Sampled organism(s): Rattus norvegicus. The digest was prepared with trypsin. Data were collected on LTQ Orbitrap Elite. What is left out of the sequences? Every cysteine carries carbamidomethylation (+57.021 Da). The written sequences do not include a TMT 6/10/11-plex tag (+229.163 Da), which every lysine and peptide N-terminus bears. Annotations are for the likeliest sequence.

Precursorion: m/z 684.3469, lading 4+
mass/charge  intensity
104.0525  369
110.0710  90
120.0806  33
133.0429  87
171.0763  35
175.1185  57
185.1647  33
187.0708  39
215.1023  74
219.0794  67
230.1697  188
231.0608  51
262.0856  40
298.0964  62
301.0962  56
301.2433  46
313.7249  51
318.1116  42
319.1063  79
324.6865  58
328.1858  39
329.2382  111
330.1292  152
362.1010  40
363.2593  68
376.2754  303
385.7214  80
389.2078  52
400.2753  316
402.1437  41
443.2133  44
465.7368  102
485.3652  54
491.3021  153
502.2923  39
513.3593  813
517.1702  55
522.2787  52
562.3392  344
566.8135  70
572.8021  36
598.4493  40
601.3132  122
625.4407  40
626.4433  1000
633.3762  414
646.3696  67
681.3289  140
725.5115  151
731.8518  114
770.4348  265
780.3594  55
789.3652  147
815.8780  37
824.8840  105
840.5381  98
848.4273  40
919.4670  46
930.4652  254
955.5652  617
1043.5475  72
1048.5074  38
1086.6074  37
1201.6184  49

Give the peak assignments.
y1 (376.2754), y2 (491.3021), y3 (562.3392), y4 (633.3762), y5 (770.4348), y5²⁺ (385.7214), y6 (930.4652), y6²⁺ (465.7368), y7 (1043.5475), y7²⁺ (522.2787), y8²⁺ (572.8021), y9 (1201.6184), y9²⁺ (601.3132), y10²⁺ (681.3289), y11²⁺ (731.8518), y12²⁺ (789.3652), y13²⁺ (824.8840), b1 (329.2382), b2 (400.2753), b3 (513.3593), b4 (626.4433), b5 (725.5115), b6 (840.5381), b7 (955.5652), b8 (1086.6074), y12-H2O²⁺ (780.3594), y13-H2O²⁺ (815.8780), a1 (301.2433), a3 (485.3652), a4 (598.4493), AD internal (187.0708), VD internal (215.1023), DD internal (231.0608), TC internal (262.0856), CH internal (298.0964), TCG-H2O internal (301.0962), DMA internal (318.1116), TCG internal (319.1063), LVD internal (328.1858), VDD internal (330.1292), DDM internal (362.1010), LVDD internal (443.2133), imm(M) (104.0525), imm(H) (110.0710), imm(C(cam)) (133.0429), tag ion (230.1697)

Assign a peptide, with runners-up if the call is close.
VAILVDDMADTCGTICHAADK, almost certain

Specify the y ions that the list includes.
y1, y2, y3, y4, y5, y6, y7, y8, y9, y10, y11, y12 and y13.